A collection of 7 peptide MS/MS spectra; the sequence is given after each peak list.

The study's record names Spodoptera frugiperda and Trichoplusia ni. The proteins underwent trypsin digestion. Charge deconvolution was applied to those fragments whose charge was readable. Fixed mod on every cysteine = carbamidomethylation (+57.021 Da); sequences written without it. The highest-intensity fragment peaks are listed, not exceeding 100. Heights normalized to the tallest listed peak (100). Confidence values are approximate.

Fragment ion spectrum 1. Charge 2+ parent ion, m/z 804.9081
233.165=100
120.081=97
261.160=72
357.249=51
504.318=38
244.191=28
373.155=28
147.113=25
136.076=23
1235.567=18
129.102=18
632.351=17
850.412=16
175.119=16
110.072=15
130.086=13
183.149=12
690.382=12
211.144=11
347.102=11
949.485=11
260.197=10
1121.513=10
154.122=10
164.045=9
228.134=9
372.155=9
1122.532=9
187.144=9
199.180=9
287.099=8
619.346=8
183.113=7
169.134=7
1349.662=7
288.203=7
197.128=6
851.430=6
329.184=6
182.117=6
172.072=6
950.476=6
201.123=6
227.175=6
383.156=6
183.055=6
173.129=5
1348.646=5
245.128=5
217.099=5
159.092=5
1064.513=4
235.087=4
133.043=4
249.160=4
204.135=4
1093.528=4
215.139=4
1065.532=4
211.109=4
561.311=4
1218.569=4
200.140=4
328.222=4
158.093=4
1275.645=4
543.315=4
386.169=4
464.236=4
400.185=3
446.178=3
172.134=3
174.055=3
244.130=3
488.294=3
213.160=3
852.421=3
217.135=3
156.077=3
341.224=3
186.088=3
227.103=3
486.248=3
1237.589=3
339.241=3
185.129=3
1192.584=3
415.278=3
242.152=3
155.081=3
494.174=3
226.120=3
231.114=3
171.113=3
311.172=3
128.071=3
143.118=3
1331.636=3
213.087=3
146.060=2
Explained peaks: 147.113 (y1 +K) | 260.197 (y2 +L) | 357.249 (y3 +P) | 504.318 (y4 +F) | 619.346 (y5 +D) | 690.382 (y6 +A) | 850.412 (y7 +C) | 949.485 (y8 +V) | 1064.513 (y9 +D) | 1235.567 (y11 +NG) | 1348.646 (y12 +L) | 261.160 (b2 +FL) | 129.102 (y1-H2O) | 130.086 (y1-NH3) | 339.241 (y3-H2O) | 1331.636 (y12-NH3) | 233.165 (a2) | 172.072 (internal NG) | 183.149 (internal PL-CO) | 199.180 (internal LL-CO) | 200.140 (internal LN-CO) | 211.144 (internal PL) | 217.135 (internal FP-CO) | 227.175 (internal LL) | 228.134 (internal LN) | 245.128 (internal FP) | 287.099 (internal NGD) | 347.102 (internal CAD) | 386.169 (internal NGDV) | 400.185 (internal LNGD) | 494.174 (internal CADF) | 120.081 (imm(F)) | 133.043 (imm(C(cam)))
Peptide call: FLLNGDVCADFPLK [very high]
Chemical formula: C74H113N17O21S; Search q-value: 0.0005; Observed mass: 1607.802 Da

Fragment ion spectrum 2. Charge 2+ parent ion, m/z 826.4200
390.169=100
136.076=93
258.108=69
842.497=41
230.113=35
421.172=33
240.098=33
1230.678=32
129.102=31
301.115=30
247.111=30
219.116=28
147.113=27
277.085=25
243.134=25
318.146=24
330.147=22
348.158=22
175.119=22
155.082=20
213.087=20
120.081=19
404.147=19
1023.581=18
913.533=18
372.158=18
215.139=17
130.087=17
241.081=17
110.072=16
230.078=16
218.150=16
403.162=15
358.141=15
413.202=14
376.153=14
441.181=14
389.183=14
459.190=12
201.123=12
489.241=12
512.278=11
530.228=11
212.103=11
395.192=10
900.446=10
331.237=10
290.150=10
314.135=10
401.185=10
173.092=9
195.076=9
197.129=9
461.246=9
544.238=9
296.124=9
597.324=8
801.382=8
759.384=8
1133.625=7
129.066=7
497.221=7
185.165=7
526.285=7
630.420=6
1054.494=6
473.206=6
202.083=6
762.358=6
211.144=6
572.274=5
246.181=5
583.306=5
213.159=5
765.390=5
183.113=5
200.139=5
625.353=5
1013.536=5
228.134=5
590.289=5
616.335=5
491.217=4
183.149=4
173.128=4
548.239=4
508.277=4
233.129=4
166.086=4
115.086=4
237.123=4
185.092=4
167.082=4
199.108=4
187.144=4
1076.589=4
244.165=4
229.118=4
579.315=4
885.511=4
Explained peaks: 147.113 (y1 +K) | 218.150 (y2 +A) | 331.237 (y3 +L) | 630.420 (y6 +TVV) | 842.497 (y8 +PD) | 913.533 (y9 +A) | 1076.589 (y10 +Y) | 1133.625 (y11 +G) | 1230.678 (y12 +P) | 258.108 (b2 +QE) | 421.172 (b3 +Y) | 129.102 (y1-H2O) | 130.087 (y1-NH3) | 200.139 (y2-H2O) | 201.123 (y2-NH3) | 240.098 (b2-H2O) | 241.081 (b2-NH3) | 403.162 (b3-H2O) | 404.147 (b3-NH3) | 230.113 (a2) | 296.124 (internal PDT-H2O) | 314.135 (internal PDT) | 318.146 (internal YPG) | 372.158 (internal EYP-H2O) | 389.183 (internal PGYA) | 390.169 (internal EYP) | 413.202 (internal PDTV) | 625.353 (internal PDTVVL) | 136.076 (imm(Y))
Peptide call: QEYPGYAPDTVVLAK isolated at M+1 [very high]
Chemical formula: C76H115N17O24; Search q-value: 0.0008; Observed mass: 1650.825 Da (M+1 peak)

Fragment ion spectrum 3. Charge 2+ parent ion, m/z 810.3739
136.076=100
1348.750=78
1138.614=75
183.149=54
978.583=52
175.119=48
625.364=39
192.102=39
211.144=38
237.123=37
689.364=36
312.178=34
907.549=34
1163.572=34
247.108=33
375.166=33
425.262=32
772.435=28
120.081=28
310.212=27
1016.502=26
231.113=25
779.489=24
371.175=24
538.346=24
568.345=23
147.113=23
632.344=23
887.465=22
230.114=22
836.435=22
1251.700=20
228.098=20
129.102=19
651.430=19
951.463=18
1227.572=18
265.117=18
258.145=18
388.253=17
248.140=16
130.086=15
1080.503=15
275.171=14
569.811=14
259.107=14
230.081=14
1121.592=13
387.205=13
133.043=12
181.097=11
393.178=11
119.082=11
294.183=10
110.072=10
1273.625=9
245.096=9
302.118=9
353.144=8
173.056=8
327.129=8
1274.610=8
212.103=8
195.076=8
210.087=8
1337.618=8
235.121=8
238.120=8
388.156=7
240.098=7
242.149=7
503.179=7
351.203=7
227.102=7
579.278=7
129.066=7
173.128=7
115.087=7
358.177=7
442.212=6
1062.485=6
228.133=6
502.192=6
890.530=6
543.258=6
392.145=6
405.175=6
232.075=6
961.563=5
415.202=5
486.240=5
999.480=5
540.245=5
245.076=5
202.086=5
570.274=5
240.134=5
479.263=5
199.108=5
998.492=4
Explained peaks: 147.113 (y1 +K) | 275.171 (y2 +Q) | 388.253 (y3 +L) | 632.344 (y5 +PM(ox)) | 689.364 (y6 +G) | 836.435 (y7 +F) | 951.463 (y8 +D) | 1080.503 (y9 +E) | 1227.572 (y10 +F) | 265.117 (b2 +YT) | 393.178 (b3 +Q) | 540.245 (b4 +F) | 129.102 (y1-H2O) | 130.086 (y1-NH3) | 258.145 (y2-NH3) | 568.345 (y5-CH4SO) | 625.364 (y6-CH4SO) | 772.435 (y7-CH4SO) | 887.465 (y8-CH4SO) | 1016.502 (y9-CH4SO) | 1062.485 (y9-H2O) | 1163.572 (y10-CH4SO) | 1337.618 (y11-H2O) | 247.108 (b2-H2O) | 375.166 (b3-H2O) | 237.123 (a2) | 302.118 (internal GPM(ox)) | 358.177 (internal PM(ox)L) | 392.145 (internal FED) | 405.175 (internal QFE) | 415.202 (internal GPM(ox)L) | 486.240 (internal PM(ox)LQ) | 120.081 (imm(F)) | 136.076 (imm(Y))
Peptide call: YTQFEDFGPM(ox)LQK [high]
Chemical formula: C74H106N16O23S; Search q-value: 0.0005; Observed mass: 1618.733 Da

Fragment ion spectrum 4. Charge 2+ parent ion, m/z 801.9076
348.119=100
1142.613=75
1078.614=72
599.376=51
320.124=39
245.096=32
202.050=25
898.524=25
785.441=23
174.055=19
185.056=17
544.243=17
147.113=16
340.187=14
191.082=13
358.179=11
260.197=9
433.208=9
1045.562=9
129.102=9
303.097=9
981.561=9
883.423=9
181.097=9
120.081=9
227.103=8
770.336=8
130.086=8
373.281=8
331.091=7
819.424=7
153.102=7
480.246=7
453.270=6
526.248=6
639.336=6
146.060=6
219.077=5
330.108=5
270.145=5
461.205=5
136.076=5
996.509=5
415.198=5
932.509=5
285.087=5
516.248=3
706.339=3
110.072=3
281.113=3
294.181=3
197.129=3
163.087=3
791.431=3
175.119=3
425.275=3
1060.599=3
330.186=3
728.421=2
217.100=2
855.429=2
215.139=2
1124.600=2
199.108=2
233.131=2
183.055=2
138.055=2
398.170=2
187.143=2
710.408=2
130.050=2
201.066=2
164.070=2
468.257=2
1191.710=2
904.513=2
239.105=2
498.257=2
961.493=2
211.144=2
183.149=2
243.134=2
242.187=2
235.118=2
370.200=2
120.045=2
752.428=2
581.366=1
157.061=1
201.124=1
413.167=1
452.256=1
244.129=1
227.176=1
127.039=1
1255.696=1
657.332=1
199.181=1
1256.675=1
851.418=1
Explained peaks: 147.113 (y1 +K) | 260.197 (y2 +L) | 373.281 (y3 +L) | 599.376 (y5 +PE) | 728.421 (y6 +E) | 785.441 (y7 +G) | 898.524 (y8 +L) | 1045.562 (y9 +M(ox)) | 1142.613 (y10 +P) | 1255.696 (y11 +I) | 348.119 (b2 +W(diox)E) | 461.205 (b3 +I) | 129.102 (y1-H2O) | 130.086 (y1-NH3) | 242.187 (y2-H2O) | 581.366 (y5-H2O) | 710.408 (y6-H2O) | 981.561 (y9-CH4SO) | 1078.614 (y10-CH4SO) | 1124.600 (y10-H2O) | 330.108 (b2-H2O) | 191.082 (a1) | 320.124 (a2) | 433.208 (a3) | 183.149 (internal IP-CO) | 199.108 (internal EP-CO) | 199.181 (internal LL-CO) | 211.144 (internal IP) | 215.139 (internal EI-CO) | 217.100 (internal PM(ox)-CO) | 227.103 (internal EP) | 227.176 (internal LL) | 243.134 (internal EI) | 245.096 (internal PM(ox)) | 340.187 (internal EIP) | 358.179 (internal IPM(ox)) | 413.167 (internal GEPE) | 415.198 (internal PM(ox)LG) | 453.270 (internal PELL) | 544.243 (internal PM(ox)LGE)
Peptide call: W(diox)EIPM(ox)LGEPELLK [high]
Chemical formula: C73H115N15O23S; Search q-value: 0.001; Observed mass: 1601.801 Da

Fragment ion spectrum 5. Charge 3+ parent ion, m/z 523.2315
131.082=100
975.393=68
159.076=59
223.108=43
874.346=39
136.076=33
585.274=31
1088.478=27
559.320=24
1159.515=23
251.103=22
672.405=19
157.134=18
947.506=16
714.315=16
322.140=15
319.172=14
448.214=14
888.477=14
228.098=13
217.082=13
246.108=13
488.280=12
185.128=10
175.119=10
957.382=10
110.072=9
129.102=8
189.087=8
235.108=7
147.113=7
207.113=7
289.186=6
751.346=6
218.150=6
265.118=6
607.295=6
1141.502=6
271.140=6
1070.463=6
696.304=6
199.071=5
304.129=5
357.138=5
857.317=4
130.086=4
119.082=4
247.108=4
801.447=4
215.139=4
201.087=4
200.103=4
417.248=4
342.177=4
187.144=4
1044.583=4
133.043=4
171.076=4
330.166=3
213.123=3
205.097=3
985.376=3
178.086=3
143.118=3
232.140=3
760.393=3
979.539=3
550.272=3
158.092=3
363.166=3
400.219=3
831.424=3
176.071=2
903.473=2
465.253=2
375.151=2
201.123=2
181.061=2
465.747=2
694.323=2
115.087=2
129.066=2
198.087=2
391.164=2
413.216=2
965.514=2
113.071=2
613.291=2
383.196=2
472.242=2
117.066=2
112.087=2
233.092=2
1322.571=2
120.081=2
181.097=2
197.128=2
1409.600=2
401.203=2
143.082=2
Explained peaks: 175.119 (y1 +R) | 232.140 (y2 +G) | 319.172 (y3 +S) | 448.214 (y4 +E) | 585.274 (y5 +H) | 714.315 (y6 +E) | 874.346 (y7 +C) | 975.393 (y8 +T) | 1088.478 (y9 +L) | 1159.515 (y10 +A) | 1322.571 (y11 +Y) | 1409.600 (y12 +S) | 159.076 (b2 +SA) | 246.108 (b3 +S) | 158.092 (y1-NH3) | 696.304 (y6-H2O) | 857.317 (y7-NH3) | 957.382 (y8-H2O) | 1070.463 (y9-H2O) | 1141.502 (y10-H2O) | 228.098 (b3-H2O) | 391.164 (b4-H2O) | 131.082 (a2) | 157.134 (internal AL-CO) | 185.128 (internal AL) | 187.144 (internal LT-CO) | 189.087 (internal ES-CO) | 197.128 (internal LT-H2O) | 199.071 (internal ES-H2O) | 207.113 (internal YA-CO) | 215.139 (internal LT) | 217.082 (internal ES) | 223.108 (internal SY-CO) | 233.092 (internal SY-H2O) | 235.108 (internal YA) | 251.103 (internal SY) | 304.129 (internal ASY-H2O) | 322.140 (internal ASY) | 110.072 (imm(H)) | 112.087 (imm(R-NH3)) | 133.043 (imm(C(cam))) | 136.076 (imm(Y))
Peptide call: SASYALTCEHESGR [very high]
Chemical formula: C63H98N20O25S; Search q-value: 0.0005; Observed mass: 1566.673 Da

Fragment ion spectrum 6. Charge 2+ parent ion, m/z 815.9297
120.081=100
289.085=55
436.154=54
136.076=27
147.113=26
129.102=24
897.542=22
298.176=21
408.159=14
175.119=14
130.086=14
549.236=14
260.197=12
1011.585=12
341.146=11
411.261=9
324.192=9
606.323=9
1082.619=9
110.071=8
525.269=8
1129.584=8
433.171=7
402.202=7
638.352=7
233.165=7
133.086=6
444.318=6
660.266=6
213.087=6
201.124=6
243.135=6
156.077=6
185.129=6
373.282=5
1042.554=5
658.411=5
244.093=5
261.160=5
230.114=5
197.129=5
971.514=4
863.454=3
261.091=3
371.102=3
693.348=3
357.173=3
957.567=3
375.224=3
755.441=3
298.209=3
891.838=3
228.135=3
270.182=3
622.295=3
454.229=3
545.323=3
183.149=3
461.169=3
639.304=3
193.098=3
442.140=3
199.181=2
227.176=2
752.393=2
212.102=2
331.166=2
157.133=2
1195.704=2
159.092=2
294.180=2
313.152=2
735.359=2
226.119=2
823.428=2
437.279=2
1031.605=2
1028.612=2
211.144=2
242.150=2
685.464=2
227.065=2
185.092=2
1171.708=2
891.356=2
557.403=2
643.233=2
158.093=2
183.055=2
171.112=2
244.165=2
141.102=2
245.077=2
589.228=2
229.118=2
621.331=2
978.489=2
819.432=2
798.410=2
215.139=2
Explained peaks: 147.113 (y1 +K) | 260.197 (y2 +L) | 373.282 (y3 +L) | 444.318 (y4 +A) | 557.403 (y5 +L) | 685.464 (y6 +Q) | 897.542 (y8 +PD) | 1011.585 (y9 +N) | 1082.619 (y10 +A) | 1195.704 (y11 +L) | 289.085 (b2 +(fo)-EM) | 436.154 (b3 +F) | 549.236 (b4 +L) | 129.102 (y1-H2O) | 130.086 (y1-NH3) | 261.091 (a2) | 408.159 (a3) | 157.133 (internal LA-CO) | 185.092 (internal PD-CO) | 185.129 (internal LA) | 199.181 (internal LL-CO) | 212.102 (internal NP) | 213.087 (internal PD) | 227.176 (internal LL) | 233.165 (internal FL-CO) | 242.150 (internal QL) | 244.093 (internal DQ) | 261.160 (internal FL) | 341.146 (internal PDQ) | 454.229 (internal PDQL) | 525.269 (internal PDQLA) | 638.352 (internal PDQLAL) | 120.081 (imm(F))
Peptide call: (fo)-EMFLANPDQLALLK [high]
Chemical formula: C74H119N17O22S; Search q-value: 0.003; Observed mass: 1629.845 Da

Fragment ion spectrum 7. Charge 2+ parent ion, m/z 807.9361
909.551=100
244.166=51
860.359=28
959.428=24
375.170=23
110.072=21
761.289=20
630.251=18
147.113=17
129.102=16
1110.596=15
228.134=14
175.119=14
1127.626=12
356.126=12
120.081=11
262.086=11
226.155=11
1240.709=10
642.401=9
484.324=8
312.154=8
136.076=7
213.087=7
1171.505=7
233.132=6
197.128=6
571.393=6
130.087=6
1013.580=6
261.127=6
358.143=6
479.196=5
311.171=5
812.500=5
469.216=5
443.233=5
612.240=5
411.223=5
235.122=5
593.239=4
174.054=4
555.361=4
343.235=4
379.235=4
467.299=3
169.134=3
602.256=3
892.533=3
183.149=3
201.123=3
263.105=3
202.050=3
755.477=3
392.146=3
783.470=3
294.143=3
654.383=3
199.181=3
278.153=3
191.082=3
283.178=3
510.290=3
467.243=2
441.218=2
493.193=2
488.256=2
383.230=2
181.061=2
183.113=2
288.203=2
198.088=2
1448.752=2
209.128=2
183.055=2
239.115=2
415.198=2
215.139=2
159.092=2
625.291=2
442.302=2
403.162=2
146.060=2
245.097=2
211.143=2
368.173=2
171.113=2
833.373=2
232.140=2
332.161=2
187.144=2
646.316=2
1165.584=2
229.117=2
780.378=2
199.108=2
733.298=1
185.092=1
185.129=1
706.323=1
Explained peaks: 175.119 (y1 +R) | 288.203 (y2 +I) | 484.324 (y4 +PV) | 555.361 (y5 +A) | 755.477 (y7 +LS) | 812.500 (y8 +G) | 909.551 (y9 +P) | 1127.626 (y10 +W(diox)) | 1240.709 (y11 +L) | 228.134 (b2 +IN) | 375.170 (b3 +M(ox)) | 488.256 (b4 +L) | 706.323 (b5 +W(diox)) | 467.299 (y4-NH3) | 892.533 (y9-NH3) | 1110.596 (y10-NH3) | 311.171 (b3-CH4SO) | 358.143 (b3-NH3) | 479.196 (internal M(ox)LW(diox)) | 593.239 (internal NM(ox)LW(diox)) | 159.092 (imm(W))
Peptide call: INM(ox)LW(diox)PGLSAPVIR [high]
Chemical formula: C73H119N19O20S; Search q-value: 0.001; Observed mass: 1613.858 Da